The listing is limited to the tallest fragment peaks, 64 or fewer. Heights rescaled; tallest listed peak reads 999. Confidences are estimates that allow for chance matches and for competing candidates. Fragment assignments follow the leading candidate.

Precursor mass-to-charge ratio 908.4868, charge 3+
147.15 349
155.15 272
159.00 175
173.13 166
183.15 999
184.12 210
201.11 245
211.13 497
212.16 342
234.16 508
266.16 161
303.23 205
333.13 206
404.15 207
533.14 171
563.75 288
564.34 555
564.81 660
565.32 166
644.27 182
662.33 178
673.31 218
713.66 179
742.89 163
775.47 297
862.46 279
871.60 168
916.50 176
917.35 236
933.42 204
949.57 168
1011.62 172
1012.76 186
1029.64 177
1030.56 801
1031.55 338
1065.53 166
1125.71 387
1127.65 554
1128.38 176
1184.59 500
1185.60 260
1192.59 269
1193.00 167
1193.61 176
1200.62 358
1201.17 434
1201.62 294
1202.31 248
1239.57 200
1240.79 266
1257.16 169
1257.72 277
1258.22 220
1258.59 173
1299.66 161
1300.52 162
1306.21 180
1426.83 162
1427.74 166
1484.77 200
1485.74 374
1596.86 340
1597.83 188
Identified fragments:
147.15: y1 +K
234.16: y2 +S
333.13: y3 +V
404.15: y4 +A
662.33: y6 +EE
775.47: y7 +L
862.46: y8 +S
933.42: y9 +A
1030.56: y10 +P
1127.65: y11 +P
564.34: y11^2
1184.59: y12 +G
1484.77: y14 +WN
742.89: y14^2
1065.53: y19^2
1200.62: y22^2 +GTL
1257.16: y23^2 +I
211.13: b2 +IP
1011.62: b9
713.66: b12^2 +LN(deam)W
1596.86: b14 +NG
644.27: y6-18
916.50: y9-17
183.15: a2
159.00: immonium W
1185.60: y12 isotope
1597.83: b14 isotope
Best match: IPIGTLRPYLN(deam)WNGPPASLEEAVSK (confidence 0.40) or IPIGTLRPYLNWN(deam)GPPASLEEAVSK (confidence 0.35)
Same sequence; the site is what is uncertain.
Measured neutral mass: 2722.439 Da

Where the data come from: Sample origin: Mus musculus. The proteins had been digested by trypsin. Fragment m/z values are accurate only to about 0.5.